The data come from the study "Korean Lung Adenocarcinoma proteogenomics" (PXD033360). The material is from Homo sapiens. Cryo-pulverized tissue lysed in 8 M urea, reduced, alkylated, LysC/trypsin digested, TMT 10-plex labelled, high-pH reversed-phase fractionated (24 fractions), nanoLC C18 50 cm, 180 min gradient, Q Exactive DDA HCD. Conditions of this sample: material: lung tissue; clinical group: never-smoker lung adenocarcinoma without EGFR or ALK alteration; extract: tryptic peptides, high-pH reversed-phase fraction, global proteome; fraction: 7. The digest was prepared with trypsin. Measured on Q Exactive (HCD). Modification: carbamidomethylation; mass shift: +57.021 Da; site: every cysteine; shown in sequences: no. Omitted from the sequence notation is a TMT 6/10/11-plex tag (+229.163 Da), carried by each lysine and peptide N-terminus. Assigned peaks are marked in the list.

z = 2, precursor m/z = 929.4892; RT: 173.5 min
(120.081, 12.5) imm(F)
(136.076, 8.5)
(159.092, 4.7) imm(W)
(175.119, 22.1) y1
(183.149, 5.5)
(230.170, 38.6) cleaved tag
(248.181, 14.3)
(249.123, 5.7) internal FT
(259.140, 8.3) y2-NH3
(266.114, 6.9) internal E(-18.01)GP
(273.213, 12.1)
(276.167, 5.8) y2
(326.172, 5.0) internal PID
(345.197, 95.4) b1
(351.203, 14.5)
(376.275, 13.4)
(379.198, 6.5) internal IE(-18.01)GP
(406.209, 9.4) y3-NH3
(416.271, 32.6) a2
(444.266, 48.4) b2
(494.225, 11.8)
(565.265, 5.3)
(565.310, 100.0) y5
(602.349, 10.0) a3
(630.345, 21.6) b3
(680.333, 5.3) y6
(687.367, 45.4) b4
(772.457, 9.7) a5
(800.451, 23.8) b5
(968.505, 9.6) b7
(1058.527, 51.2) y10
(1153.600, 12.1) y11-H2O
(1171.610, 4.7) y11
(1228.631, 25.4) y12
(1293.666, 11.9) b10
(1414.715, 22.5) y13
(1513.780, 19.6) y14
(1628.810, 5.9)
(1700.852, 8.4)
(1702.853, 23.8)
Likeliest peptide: DVWGIE(-18.01)GPIDAAFTR [fairly confident, 85%]
Mods: dehydration on E6
Calculated mass: 1856.9624 Da
Precursor mass error: +0.8 ppm
Bond coverage: 10 of 14
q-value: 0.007
Protein match: Vitronectin (VTN, P04004)
Species: Homo sapiens
Stretches of unproven order: E6-G7, P8-I9, A11-F13